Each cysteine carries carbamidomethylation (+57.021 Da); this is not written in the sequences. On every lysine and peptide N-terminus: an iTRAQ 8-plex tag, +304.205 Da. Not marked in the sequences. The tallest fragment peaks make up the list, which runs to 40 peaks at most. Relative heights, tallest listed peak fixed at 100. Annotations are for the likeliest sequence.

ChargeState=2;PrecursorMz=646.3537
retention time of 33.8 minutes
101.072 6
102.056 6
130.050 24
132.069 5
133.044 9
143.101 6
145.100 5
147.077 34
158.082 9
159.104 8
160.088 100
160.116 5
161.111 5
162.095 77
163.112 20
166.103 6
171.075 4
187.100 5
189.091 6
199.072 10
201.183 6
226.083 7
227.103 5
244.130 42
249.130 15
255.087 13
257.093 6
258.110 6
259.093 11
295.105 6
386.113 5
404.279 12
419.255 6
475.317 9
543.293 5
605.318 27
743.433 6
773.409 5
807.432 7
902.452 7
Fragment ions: y1 +Q 147.08, y2 +P 244.13, b1 +V 404.28, b2 +A 475.32, b5 +M[+15.9949]AN 807.43, y1-NH3 130.05, y2-NH3 227.10, b5-CH4SO 743.43, Q immonium 101.07
Shortlist:
1. VAM[+15.9949]ANIQPQ (0.99)
PTMs: oxidation on M3; Molecular formula: C48[13C]7H94N15[15N]O17S; From protein: Vinculin (VCL, P18206); Protein positions: 739-747; Precursor neutral mass: 1290.693 Da; Specificity: one end was not made by the enzyme

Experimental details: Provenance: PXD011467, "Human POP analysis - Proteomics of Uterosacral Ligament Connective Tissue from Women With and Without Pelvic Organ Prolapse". The sample was taken from Homo sapiens. The study looks for proteins that differ in uterosacral ligament connective tissue between women with pelvic organ prolapse and control women. Tissue from four prolapse patients and four controls was labelled with iTRAQ, and the labelled samples were pooled and analysed together; candidates were checked by western blot. Sample conditions: material: uterosacral ligament connective tissue. Digestion protease: trypsin. The mass spectrometer was Q Exactive.